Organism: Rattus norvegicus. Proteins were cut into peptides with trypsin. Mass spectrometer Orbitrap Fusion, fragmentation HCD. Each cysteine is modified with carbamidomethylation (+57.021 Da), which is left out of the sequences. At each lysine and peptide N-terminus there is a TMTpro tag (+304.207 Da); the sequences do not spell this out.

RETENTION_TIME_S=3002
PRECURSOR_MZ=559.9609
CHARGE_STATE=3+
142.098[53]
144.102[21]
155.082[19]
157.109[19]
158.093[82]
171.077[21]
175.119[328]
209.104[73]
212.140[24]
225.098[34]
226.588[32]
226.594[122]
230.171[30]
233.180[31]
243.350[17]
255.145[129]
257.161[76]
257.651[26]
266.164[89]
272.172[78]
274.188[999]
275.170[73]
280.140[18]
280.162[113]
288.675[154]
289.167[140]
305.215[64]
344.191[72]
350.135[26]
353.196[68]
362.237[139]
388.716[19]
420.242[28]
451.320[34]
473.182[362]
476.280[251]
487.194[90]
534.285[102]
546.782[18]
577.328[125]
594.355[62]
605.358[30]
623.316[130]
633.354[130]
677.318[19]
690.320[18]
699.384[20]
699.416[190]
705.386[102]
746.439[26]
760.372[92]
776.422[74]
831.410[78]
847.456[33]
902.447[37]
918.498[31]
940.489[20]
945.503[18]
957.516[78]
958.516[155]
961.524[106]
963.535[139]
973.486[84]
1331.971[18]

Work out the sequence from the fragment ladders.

The precursor is at m/z 559.9609, its charge is 3+, and its neutral mass is 1676.861 Da.

Starting from water plus a proton (19.018), the y series reads from the C-terminus:
y1 175.119: +156.101 = R
y2 274.188: +99.069 = V
y 623.316: +349.128 = a gap that may be W + Y (this step gives no order)
y 760.372: +137.056 = H
y 831.410: +71.038 = A
y 902.447: +71.037 = A
y 973.486: +71.039 = A
From the last y ion to the whole peptide (MH+): 704.38 = a gap, not read here

For the b series, read from the N-terminus and start from a proton (1.007):
b1 362.237: +361.230 = G with the terminal +304.21
b2 476.280: +114.043 = N
b3 577.328: +101.048 = T
b4 705.386: +128.058 = Q
b5 776.422: +71.036 = A
b6 847.456: +71.034 = A
b7 918.498: +71.042 = A

From these steps alone: GNTQAAAH<349.128>VR.

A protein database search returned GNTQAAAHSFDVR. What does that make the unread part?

The gap of 349.128 is SFD, calculated 349.127.
Peptide mass: 1676.856 Da (calculated).

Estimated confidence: 0.99
What each peak is: 157.109: y1-H2O, 158.093: y1-NH3, 175.119: y1, 209.104: AH internal, 225.098: HS internal, 257.161: y2-NH3, 274.188: y2, 280.140: AAH internal, 305.215: tag ion, 350.135: SFD internal, 362.237: b1, 476.280: b2, 487.194: HSFD internal, 577.328: b3, 623.316: y5, 705.386: b4, 760.372: y6, 776.422: b5, 831.410: y7, 847.456: b6, 902.447: y8, 918.498: b7, 973.486: y9